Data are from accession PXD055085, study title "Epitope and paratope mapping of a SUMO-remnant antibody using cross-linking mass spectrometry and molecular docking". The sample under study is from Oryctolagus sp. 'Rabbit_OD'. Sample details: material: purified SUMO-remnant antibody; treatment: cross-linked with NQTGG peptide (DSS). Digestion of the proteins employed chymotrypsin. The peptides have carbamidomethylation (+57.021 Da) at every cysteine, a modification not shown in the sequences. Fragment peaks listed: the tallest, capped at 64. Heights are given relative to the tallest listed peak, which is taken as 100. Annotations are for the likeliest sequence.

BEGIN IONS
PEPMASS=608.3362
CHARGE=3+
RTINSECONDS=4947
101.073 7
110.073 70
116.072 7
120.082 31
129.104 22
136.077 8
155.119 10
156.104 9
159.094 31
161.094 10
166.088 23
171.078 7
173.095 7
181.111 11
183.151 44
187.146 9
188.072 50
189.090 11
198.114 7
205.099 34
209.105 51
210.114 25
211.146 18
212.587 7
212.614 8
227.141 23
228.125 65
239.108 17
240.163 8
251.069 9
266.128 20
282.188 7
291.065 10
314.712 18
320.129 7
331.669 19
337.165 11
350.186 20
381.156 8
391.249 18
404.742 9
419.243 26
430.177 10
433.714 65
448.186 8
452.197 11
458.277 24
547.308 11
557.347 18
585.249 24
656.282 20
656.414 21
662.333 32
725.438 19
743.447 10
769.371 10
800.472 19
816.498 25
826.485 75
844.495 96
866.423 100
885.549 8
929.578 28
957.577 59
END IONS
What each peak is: 866.423 is y7, 844.495 is b8, 826.485 is b8-H2O, 110.073 is Imm-H, 433.714 is y7(2+), 957.577 is b9, 209.105 is AH internal, 183.151 is LP-CO internal, 205.099 is y1, 662.333 is PIAHQD internal, 159.094 is Imm-W, 419.243 is PIAH internal, 816.498 is a8, 585.249 is y4, 458.277 is b4, 656.414 is b6, 656.282 is y5, 266.128 is HQ internal, 725.438 is b7-H2O, 557.347 is b5, 211.146 is LP internal, 337.165 is AHQ internal, 181.111 is AH-CO internal, 547.308 is PIAHQ internal, 189.090 is b2, 161.094 is a2, 430.177 is y3-H2O, 769.371 is y6, 743.447 is b7, 448.186 is y3, 381.156 is HQD internal, 101.073 is Imm-Q, 320.129 is y2, 171.078 is b2-H2O
Rank 1: STIRVVSTLPIAHQDW
Match confidence: almost certain, 99%
Not ruled out: none found
Modifications: none | Elemental formula: C82H131N23O24 | Error: +7.1 ppm | Matched intensity: 66% | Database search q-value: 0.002 | Neutral mass: 1821.987 Da | Termini: one end was not made by the enzyme